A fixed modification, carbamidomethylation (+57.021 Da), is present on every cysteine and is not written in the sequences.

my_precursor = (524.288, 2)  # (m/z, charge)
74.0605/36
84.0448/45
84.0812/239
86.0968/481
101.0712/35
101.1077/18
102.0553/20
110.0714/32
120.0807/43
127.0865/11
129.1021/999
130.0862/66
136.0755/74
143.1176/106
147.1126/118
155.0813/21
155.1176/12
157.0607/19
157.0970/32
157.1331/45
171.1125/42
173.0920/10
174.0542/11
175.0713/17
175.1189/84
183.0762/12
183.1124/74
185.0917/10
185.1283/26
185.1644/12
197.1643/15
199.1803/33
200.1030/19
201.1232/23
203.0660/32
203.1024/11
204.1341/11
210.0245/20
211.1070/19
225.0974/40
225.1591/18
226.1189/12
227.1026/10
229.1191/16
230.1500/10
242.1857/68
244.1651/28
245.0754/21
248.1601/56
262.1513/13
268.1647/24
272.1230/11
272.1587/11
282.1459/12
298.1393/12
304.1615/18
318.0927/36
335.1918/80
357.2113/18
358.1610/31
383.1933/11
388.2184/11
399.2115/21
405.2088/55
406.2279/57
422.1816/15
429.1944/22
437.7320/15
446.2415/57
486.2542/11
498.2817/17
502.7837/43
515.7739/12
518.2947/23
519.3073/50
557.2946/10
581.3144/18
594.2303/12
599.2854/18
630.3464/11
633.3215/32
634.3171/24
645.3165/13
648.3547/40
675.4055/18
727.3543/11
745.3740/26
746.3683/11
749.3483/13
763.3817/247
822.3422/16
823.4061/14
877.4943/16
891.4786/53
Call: [+43.0058]-LKDELASTK
How sure: 0.99
Competing matches: none in contention
Molecular formula: C44H78N12O17; Explained intensity: 66%; Bond coverage: 8 of 8; Protein match: B-cell receptor-associated protein 31 (BCAP31, P51572); Taxon: Homo sapiens; Neutral mass: 1046.561 Da; Residues the ladder does not order: none
What each peak is: {"147.11": "y1", "248.16": "y2", "335.19": "y3", "406.23": "y4", "519.31": "y5", "648.35": "y6", "763.38": "y7", "891.48": "y8", "446.24": "y8^2", "157.10": "b1", "130.09": "y1-17", "230.15": "y2-18", "388.22": "y4-18", "630.35": "y6-18", "745.37": "y7-18", "437.73": "y8-17^2", "268.16": "b2-17", "383.19": "b3-17", "129.10": "a1", "515.77": "p-17^2", "157.13": "int. LA-28", "185.13": "int. LA", "245.08": "int. DE", "272.16": "int. LAS", "358.16": "int. DEL", "429.19": "int. DELA", "486.25": "int. KDEL", "74.06": "imm T", "84.04": "imm E-18", "84.08": "imm K-17", "86.10": "imm L/I", "101.11": "imm K", "102.06": "imm E"}

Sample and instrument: The sample originates from Homo sapiens. The sample: material: cultured cells; fraction: HILIC fraction 13. Proteins were cut into peptides with trypsin. The data were collected using HCD fragmentation.